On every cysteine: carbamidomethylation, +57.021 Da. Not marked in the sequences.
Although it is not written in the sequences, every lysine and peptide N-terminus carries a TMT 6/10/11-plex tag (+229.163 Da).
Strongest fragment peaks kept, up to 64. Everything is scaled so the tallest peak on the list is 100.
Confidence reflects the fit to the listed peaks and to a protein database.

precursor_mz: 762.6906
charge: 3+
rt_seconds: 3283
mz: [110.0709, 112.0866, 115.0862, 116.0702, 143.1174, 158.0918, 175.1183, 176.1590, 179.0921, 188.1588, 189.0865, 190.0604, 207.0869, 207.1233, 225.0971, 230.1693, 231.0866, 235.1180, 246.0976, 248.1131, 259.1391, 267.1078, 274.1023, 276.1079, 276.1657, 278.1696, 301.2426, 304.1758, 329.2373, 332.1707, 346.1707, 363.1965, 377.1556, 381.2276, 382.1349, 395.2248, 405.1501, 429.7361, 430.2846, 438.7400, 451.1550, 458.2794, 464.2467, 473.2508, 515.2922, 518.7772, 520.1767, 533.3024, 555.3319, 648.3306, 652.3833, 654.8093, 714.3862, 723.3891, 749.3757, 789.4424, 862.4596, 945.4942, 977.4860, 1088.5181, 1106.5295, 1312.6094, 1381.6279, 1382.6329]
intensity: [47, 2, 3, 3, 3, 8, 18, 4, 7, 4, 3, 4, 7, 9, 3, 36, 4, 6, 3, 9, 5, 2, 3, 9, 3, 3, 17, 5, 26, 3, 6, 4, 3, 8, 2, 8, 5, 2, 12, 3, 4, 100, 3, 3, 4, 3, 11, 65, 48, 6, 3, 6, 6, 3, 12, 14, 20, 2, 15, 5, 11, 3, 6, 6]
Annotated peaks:
175.1183 y1
276.1657 y2
363.1965 y3
533.3024 y5
648.3306 y6
749.3757 y7
862.4596 y8
977.4860 y9
1106.5295 y10
329.2373 b1
458.2794 b2
555.3319 b3
652.3833 b4
789.4424 b5
395.2248 b5^2
438.7400 b6^2
158.0918 y1-NH3
259.1391 y2-NH3
346.1707 y3-NH3
515.2922 y5-H2O
1088.5181 y10-H2O
1312.6094 y12-H3PO4
429.7361 b6-H2O^2
945.4942 b7-H3PO4
473.2508 b7-H3PO4^2
301.2426 a1
430.2846 a2
189.0865 int. ST
207.0869 int. HS-H2O
207.1233 int. PH-CO
225.0971 int. HS
235.1180 int. PH
267.1078 int. HE
274.1023 int. TDG
332.1707 int. PPH
382.1349 int. HED
110.0709 immonium H
112.0866 immonium R-NH3
230.1693 intact tag
Likeliest peptide: VEPPHSS[+79.9663]HEDLTDGLSTR (weak) / VEPPHS[+79.9663]SHEDLTDGLSTR (weak)
Organism: Homo sapiens; Observed mass: 2285.050 Da

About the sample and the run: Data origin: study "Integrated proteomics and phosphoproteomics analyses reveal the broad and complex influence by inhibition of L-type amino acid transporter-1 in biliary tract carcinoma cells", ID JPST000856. The sample was prepared from Homo sapiens. Conditions of this sample: strain: KKU-100; material: biliary tract cancer cells; extract: IMAC phosphopeptide enrichment. The protease used was trypsin. MS instrument: Q Exactive.